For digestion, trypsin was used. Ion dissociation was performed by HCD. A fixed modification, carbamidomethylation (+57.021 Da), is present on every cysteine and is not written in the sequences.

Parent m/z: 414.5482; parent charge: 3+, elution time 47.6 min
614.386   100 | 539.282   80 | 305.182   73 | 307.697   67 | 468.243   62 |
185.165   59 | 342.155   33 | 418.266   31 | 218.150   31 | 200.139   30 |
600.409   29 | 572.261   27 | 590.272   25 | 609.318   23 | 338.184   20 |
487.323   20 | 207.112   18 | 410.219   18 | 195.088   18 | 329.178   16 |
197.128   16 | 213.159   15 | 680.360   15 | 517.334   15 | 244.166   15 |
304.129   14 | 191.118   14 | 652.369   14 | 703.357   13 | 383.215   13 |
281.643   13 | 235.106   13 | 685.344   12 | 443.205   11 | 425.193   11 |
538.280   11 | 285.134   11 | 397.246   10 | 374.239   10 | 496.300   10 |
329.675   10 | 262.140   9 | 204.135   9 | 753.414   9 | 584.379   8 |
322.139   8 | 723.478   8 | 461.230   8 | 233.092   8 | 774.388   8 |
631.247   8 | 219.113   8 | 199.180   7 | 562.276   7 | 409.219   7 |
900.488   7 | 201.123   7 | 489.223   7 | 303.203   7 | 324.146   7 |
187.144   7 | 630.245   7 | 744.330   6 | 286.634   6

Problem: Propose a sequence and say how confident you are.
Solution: FGHFTLAYSAK (99%)

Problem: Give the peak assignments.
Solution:
- 200.14: y2-18
- 201.12: y2-17
- 218.15: y2
- 286.63: b5-18^2
- 304.13: internal-AYS-18
- 305.18: y3
- 322.14: internal-AYS
- 324.15: b3-18
- 342.16: b3
- 443.21: internal-GHFT
- 461.23: a4
- 468.24: y4
- 489.22: b4
- 539.28: y5
- 562.28: a5
- 572.26: b5-18
- 590.27: b5
- 652.37: y6
- 685.34: b6-18
- 703.36: b6
- 753.41: y7
- 774.39: b7
- 900.49: y8

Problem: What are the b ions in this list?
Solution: b3, b4, b5, b6 and b7.